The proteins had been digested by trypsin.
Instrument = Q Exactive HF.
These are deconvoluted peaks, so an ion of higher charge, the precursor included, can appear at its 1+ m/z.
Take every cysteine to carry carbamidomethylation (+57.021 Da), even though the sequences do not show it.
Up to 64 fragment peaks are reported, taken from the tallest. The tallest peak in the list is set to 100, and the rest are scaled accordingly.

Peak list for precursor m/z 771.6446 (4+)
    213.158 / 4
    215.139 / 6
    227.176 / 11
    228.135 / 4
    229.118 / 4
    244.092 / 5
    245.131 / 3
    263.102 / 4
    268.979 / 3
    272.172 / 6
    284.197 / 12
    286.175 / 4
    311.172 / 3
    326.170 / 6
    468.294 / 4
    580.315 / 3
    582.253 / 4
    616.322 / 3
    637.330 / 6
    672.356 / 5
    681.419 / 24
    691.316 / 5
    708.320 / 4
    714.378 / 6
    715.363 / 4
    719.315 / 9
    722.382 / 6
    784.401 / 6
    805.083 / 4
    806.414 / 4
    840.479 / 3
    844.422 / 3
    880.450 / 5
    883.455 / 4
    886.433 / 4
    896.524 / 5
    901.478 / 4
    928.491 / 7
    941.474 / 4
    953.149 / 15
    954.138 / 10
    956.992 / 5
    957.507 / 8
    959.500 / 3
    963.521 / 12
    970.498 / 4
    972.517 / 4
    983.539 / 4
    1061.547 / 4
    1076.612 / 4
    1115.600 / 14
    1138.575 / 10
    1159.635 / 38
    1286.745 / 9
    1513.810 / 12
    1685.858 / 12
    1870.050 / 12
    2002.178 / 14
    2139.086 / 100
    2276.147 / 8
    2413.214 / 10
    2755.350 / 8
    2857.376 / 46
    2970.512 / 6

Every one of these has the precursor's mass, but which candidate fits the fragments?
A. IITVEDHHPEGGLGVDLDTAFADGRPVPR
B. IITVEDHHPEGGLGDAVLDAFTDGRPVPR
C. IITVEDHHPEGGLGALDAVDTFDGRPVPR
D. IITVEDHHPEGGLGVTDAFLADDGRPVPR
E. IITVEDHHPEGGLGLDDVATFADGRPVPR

B - IITVEDHHPEGGLGDAVLDAFTDGRPVPR. Matched fragment ions of the b and y series: 17 for A, 20 for B, 17 for C, 17 for D and 18 for E.

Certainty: near certain, 99%
Ion assignments: internal-VL (213.158), internal-IT (215.139), b2 (227.176), internal-GGL (228.135), internal-VE (229.118), internal-EGG (244.092), y2 (272.172), internal-AVL (284.197), y4 (468.294), y12^2 (672.356), y6 (681.419), y23^3 (805.083), y15-NH3^2 (806.414), y8-NH3 (880.450), y25^3 (886.433), y18^2 (928.491), y27^3 (953.149), y19^2 (956.992), b28^3 (970.498), y21-NH3^2 (1061.547), y10 (1115.600), y22^2 (1138.575), y14 (1513.810), y16 (1685.858), y21 (2139.086), y22 (2276.147), y23 (2413.214), y27 (2857.376), y28 (2970.512)